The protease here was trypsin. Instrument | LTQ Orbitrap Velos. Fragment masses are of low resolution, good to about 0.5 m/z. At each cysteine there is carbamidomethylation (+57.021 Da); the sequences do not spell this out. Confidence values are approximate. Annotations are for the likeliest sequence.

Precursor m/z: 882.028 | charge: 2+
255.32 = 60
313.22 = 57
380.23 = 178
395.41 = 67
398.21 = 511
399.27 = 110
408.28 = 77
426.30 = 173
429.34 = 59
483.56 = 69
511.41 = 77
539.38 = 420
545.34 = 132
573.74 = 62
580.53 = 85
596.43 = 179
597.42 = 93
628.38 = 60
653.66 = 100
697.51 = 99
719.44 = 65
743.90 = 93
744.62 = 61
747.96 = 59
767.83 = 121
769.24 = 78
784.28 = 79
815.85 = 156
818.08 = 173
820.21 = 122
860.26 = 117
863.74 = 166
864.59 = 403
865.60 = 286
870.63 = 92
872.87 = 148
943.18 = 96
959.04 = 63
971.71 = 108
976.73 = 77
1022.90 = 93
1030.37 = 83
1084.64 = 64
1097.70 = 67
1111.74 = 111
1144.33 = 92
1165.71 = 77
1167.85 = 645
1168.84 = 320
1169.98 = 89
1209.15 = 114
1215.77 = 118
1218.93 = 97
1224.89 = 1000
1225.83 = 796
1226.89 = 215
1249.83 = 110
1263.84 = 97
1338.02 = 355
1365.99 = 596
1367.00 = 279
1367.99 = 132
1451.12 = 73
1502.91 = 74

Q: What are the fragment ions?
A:
| m/z | ion |
|---|---|
| 398.21 | y4+ |
| 545.34 | y5+ +F |
| 971.71 | y9+ |
| 1167.85 | y11+ +PV |
| 1224.89 | y12+ +G |
| 1338.02 | y13+ +I |
| 1451.12 | y14+ +I |
| 313.22 | b3+ +IAQ |
| 426.30 | b4+ +I |
| 539.38 | b5+ +I |
| 596.43 | b6+ +G |
| 1218.93 | b12+ |
| 1365.99 | b13+ +F |
| 380.23 | y4-H2O+ |
| 408.28 | b4-H2O+ |
| 511.41 | a5+ |
| 872.87 | prec-H2O++ |
| 399.27 | y4+ iso1 |
| 597.42 | b6+ iso1 |
| 1168.84 | y11+ iso1 |
| 1225.83 | y12+ iso1 |
| 1367.00 | b13+ iso1 |

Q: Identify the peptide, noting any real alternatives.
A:
  IAQIIGPVLDVVFPPGK (almost certain)

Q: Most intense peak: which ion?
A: At m/z 1224.89: y12+, corresponding to the last 12 residues (GPVLDVVFPPGK), charge 1+.

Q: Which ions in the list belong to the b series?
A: b3, b4, b5, b6, b12 and b13.

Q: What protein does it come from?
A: ATP synthase subunit beta, chloroplastic (atpB, A4GYR7, Populus trichocarpa), residues 23 to 39 (other genes whose proteins hold it: 5).

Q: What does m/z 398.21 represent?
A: m/z 398.21 is identified as y4+, representing the last 4 residues (PPGK), charge 1+.